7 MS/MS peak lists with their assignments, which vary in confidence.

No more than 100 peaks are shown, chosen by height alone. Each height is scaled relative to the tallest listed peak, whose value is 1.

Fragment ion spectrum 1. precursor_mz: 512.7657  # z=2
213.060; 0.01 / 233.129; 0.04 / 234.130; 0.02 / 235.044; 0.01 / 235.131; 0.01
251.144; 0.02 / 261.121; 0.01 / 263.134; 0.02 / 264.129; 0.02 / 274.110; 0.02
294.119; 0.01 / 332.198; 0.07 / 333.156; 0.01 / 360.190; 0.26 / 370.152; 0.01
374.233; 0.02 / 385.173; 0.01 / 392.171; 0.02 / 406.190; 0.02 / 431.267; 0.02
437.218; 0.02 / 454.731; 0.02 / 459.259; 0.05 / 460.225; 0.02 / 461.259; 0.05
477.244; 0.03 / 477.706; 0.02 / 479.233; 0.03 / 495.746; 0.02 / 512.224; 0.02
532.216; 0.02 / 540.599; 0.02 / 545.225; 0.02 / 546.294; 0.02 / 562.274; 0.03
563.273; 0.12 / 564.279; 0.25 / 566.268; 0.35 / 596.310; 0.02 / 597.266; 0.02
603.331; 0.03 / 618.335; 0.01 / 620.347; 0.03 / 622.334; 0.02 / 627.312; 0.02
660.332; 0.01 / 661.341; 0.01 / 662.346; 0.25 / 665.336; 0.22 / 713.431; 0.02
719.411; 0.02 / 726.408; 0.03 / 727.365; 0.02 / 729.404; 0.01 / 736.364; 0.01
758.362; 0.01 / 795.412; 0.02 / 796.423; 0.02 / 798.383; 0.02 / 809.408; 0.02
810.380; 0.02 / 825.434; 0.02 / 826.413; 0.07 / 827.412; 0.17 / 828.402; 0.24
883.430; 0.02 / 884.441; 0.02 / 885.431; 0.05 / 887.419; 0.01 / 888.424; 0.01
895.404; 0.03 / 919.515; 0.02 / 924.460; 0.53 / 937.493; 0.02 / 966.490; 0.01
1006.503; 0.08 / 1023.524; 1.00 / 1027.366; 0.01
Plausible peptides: no confident match

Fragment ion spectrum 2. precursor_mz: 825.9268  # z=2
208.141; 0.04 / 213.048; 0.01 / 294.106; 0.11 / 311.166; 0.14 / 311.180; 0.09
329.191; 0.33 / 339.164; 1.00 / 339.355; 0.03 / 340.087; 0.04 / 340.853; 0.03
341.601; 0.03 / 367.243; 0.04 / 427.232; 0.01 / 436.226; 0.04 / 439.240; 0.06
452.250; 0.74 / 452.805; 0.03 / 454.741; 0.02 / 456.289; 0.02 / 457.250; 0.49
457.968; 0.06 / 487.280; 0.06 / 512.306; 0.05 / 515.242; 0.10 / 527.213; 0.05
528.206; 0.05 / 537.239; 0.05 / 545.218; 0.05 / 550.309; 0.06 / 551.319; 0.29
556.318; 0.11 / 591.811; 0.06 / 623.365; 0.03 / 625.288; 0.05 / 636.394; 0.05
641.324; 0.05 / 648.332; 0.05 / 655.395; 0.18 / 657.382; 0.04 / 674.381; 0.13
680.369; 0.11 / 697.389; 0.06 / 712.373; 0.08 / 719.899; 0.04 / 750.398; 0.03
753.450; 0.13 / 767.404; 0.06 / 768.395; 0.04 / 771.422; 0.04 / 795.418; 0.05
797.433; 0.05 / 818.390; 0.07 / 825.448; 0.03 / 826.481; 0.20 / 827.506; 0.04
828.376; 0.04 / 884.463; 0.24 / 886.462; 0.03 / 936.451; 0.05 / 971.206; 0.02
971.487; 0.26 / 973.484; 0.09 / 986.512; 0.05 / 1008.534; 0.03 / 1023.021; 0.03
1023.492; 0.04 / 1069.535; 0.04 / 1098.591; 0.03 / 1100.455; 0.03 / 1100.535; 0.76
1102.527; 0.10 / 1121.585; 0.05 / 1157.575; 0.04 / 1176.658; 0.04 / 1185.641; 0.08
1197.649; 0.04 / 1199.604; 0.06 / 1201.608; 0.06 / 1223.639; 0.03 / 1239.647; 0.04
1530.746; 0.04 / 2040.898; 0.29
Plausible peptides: not identified

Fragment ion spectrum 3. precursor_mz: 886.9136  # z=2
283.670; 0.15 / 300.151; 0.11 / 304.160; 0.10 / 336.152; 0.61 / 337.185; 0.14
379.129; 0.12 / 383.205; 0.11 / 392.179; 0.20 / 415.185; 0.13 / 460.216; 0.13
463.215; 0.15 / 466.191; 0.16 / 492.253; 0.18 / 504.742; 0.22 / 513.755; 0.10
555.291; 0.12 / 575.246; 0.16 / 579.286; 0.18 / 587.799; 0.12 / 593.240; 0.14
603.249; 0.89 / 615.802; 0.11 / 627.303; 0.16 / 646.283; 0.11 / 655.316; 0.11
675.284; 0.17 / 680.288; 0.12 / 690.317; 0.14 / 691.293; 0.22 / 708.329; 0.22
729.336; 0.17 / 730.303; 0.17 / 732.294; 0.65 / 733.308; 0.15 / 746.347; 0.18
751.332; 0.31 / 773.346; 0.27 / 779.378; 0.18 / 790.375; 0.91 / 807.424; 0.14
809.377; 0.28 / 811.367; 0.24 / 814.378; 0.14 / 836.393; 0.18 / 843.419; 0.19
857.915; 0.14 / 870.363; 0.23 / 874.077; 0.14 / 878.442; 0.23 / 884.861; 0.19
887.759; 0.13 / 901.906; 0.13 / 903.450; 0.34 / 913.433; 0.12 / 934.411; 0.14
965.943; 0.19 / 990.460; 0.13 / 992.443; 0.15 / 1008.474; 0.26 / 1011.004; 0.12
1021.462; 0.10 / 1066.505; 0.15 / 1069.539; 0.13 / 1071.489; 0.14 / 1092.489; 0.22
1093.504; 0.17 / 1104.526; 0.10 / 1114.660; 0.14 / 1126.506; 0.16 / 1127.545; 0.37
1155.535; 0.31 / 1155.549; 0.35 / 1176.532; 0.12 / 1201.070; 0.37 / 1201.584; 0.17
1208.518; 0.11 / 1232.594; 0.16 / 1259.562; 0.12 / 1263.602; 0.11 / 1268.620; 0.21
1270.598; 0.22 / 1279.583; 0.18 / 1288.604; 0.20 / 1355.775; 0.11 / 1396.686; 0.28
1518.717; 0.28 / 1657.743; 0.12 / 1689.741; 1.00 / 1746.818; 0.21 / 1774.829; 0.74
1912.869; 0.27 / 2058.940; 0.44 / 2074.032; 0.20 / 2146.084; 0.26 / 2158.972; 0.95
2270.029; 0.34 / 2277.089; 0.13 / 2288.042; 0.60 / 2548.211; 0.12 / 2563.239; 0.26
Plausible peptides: not identified

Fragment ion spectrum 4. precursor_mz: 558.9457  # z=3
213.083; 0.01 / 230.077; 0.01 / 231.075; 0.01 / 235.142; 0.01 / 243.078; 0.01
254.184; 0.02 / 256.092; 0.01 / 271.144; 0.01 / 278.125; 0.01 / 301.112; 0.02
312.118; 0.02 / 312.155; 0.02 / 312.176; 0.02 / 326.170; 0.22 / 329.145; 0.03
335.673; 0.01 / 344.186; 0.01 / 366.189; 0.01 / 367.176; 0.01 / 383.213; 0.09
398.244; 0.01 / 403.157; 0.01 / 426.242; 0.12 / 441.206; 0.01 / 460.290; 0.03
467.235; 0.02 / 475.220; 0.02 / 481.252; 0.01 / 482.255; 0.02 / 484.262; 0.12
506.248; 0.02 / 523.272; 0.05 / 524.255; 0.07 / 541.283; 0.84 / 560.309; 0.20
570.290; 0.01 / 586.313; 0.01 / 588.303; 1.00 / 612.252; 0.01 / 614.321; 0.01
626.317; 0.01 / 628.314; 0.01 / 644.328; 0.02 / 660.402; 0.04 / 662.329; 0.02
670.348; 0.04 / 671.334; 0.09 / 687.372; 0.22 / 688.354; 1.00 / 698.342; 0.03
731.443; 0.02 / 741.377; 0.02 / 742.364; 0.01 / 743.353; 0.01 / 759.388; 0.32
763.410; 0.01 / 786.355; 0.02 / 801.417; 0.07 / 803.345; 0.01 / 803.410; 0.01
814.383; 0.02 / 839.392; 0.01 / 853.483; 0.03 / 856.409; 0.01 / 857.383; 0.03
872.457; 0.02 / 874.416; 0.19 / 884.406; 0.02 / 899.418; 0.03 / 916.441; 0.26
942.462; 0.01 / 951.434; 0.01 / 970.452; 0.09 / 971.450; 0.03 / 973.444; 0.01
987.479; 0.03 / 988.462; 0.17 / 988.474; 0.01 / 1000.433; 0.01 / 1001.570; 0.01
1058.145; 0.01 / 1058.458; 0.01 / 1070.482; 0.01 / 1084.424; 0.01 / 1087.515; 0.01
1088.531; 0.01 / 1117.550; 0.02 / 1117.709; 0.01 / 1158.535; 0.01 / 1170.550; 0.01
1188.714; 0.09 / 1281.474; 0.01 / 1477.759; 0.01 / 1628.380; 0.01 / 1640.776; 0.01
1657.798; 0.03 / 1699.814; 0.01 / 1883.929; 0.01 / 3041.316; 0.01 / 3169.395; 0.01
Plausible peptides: no reliable match

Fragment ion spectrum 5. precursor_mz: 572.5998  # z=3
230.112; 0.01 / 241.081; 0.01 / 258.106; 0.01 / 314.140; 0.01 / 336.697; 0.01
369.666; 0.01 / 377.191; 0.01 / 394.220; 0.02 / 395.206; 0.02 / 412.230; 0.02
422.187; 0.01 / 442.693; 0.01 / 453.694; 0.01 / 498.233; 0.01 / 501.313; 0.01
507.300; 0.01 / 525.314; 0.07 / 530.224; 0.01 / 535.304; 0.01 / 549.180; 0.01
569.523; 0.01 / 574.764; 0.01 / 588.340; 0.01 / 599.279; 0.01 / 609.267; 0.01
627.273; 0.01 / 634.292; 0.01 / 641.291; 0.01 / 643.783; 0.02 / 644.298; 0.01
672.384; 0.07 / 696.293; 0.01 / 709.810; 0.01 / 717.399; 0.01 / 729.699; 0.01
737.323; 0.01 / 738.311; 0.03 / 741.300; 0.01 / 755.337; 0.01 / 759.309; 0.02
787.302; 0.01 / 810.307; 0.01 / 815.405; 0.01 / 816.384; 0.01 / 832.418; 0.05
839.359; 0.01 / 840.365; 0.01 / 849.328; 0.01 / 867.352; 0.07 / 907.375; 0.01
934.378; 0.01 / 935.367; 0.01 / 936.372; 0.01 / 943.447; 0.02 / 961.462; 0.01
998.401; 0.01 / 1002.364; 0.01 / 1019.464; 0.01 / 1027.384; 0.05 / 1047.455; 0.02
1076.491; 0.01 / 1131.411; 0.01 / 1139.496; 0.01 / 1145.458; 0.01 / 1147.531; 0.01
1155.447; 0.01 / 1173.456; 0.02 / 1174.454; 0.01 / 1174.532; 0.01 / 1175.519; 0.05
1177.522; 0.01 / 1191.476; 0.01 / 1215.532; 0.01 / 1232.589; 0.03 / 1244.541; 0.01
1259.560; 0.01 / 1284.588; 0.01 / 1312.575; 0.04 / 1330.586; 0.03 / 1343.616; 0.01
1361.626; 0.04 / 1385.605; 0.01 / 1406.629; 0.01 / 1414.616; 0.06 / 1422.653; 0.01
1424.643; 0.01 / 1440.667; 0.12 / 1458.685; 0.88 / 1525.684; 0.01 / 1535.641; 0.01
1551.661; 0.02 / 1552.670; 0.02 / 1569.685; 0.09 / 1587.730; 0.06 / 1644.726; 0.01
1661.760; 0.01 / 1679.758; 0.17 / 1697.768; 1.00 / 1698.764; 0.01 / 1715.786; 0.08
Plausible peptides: unidentified

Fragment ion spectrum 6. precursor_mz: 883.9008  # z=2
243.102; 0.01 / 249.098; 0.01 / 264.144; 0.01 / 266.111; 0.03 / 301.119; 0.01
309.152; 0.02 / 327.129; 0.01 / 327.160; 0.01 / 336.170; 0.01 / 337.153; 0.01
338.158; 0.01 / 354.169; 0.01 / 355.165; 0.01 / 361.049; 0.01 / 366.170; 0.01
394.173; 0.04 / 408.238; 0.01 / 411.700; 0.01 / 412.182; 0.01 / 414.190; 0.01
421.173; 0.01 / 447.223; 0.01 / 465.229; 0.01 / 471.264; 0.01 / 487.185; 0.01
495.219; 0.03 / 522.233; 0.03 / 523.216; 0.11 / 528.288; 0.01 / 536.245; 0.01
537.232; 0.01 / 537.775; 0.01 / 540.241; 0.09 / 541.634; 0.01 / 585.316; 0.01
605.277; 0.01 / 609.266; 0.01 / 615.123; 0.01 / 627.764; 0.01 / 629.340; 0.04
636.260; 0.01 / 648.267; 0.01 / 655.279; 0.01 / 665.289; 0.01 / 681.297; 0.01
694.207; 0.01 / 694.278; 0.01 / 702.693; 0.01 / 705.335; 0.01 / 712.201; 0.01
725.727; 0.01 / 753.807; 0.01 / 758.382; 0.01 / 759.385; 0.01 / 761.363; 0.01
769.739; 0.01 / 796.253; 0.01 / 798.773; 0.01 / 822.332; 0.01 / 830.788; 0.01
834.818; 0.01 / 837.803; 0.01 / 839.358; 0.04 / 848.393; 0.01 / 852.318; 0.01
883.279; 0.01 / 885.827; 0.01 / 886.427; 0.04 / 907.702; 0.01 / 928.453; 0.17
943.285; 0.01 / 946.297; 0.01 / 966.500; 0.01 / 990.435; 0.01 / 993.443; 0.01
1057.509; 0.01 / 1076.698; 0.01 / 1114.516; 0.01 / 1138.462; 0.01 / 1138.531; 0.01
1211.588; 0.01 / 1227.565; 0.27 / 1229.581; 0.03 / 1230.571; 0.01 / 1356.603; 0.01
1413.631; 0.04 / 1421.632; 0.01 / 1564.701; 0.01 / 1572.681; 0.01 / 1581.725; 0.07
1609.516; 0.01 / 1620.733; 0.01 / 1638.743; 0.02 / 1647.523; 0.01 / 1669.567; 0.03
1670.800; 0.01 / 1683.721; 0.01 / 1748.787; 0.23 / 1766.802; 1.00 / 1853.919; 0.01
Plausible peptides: no peptide assigned

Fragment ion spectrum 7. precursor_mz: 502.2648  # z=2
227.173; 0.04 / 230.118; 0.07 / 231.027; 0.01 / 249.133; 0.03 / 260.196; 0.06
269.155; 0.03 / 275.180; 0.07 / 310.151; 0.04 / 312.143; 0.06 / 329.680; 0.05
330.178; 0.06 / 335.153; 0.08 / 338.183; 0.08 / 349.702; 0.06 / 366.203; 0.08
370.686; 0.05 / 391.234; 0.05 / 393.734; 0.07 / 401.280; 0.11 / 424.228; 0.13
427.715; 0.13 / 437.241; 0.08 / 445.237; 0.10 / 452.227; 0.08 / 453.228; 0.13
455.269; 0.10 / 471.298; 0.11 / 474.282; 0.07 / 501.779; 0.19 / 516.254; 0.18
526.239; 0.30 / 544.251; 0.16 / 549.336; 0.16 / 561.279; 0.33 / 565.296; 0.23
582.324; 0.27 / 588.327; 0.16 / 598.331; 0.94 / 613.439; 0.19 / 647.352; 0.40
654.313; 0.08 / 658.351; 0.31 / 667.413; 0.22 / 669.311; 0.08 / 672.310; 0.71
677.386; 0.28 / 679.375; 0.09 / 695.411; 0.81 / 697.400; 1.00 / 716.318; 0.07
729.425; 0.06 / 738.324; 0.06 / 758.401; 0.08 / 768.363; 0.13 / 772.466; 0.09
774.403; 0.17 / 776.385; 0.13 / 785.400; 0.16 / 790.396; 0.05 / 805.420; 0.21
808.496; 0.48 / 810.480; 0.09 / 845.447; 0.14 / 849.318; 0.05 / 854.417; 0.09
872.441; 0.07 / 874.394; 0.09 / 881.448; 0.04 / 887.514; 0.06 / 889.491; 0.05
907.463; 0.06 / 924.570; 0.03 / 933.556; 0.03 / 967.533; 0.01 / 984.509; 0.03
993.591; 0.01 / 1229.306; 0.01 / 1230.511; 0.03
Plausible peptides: unknown

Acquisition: Sample: Homo sapiens. The sample was digested using trypsin. Recorded on timsTOF Pro. Processing: isotope clusters collapsed and converted to charge 1; other peaks left as measured.